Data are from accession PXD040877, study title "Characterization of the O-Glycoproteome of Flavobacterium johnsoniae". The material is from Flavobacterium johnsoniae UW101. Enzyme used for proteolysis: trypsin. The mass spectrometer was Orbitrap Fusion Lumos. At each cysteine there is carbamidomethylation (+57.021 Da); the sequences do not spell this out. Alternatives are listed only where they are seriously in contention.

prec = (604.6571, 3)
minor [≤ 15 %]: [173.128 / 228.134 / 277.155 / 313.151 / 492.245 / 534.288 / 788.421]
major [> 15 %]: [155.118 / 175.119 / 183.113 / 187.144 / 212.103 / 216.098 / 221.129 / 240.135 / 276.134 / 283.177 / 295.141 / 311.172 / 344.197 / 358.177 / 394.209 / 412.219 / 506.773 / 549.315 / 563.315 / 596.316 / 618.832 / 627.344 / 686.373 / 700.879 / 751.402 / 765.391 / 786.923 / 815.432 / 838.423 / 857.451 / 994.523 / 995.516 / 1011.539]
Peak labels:
175.12 y1 +R
506.77 y8 2+
563.32 y9 2+ +I
627.34 y10 2+ +Q
700.88 y11 2+ +F
751.40 y12 2+ +T
786.92 y13 2+ +A
815.43 y14 2+ +G
183.11 b2 +[Delta:H(2)C(2)]-VG
240.14 b3 +G
311.17 b4 +A
412.22 b5 +T
994.52 y8-H2O
995.52 y8-NH3
618.83 y10-NH3 2+
394.21 b5-H2O
155.12 a2
283.18 a4
276.13 int(FQ)
Candidate: [Delta:H(2)C(2)]-VGGATFQIPMQIRPDR
Posterior probability: 90%
PTMs: an acetaldehyde adduct on the N-terminus
Calculated mass: 1810.9512 Da
Explained intensity: 68%
Bonds covered: 8 of 15
Precursor neutral mass: 1810.949 Da